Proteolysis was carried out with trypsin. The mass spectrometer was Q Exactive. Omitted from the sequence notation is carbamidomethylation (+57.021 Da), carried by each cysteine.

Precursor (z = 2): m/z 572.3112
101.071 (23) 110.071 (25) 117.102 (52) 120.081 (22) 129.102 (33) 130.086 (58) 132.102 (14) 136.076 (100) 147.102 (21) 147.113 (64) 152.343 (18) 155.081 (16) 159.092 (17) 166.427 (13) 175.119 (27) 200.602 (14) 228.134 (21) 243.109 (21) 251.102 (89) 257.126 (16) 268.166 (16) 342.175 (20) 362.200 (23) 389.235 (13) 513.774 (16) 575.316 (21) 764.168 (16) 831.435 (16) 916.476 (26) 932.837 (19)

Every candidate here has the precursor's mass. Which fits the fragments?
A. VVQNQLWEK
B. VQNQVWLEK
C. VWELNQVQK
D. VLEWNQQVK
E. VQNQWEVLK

B, peptide VQNQVWLEK. Matched b and y ions stand at 2 for A, 6 for B, 1 for C, 1 for D and 4 for E.

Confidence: 98%
Peak identities: 101.071 (immonium Q), 129.102 (y1-H2O), 130.086 (y1-NH3), 147.113 (y1), 159.092 (immonium W), 228.134 (b2), 342.175 (b3), 389.235 (y3), 513.774 (y8-H2O++), 575.316 (y4), 916.476 (y7)